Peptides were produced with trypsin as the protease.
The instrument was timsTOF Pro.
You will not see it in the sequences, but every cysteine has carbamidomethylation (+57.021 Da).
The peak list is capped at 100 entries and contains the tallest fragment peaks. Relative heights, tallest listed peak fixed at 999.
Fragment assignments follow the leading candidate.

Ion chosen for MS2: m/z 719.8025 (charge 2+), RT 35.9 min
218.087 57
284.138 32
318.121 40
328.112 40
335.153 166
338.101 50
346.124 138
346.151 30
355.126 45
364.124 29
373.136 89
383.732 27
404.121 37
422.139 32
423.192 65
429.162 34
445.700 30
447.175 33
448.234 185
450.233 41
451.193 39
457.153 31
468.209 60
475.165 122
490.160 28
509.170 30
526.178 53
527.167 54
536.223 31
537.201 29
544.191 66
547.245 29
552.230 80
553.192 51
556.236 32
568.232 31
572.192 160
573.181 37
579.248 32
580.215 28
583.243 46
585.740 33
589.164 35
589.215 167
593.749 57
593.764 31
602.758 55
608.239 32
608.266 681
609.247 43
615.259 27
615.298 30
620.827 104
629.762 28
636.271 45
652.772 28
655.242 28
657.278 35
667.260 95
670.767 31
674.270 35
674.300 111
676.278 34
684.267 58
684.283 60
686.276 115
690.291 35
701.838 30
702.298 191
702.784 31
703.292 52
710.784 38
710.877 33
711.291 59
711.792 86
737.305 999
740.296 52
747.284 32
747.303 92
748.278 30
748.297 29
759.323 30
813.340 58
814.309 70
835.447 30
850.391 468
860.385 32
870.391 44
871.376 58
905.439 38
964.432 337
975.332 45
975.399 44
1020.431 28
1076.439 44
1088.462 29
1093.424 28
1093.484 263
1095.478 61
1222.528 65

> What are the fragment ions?
737.305  y5
608.266  y4
850.391  y6
964.432  y7
1093.484  y8
702.298  b6
448.234  y3
589.215  b5
335.153  y2
572.192  b5-17
346.124  b3
475.165  b4
674.300  a6
373.136  internal EEN
711.792  parent-17^2 M+1
814.309  b7-17
1222.528  y9
684.283  b6-18
711.291  parent-17^2
813.340  b7-18
602.758  y9-18^2
355.126  internal EEN-18
1076.439  y8-17
318.121  y2-17
328.112  b3-18
710.784  parent-18^2
447.175  a4
457.153  b4-18
547.245  y8^2

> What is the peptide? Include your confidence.
TDEENLECLCR (prob. 99%)

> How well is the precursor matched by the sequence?
With a calculated m/z of 719.8005, the error comes to +2.8 ppm.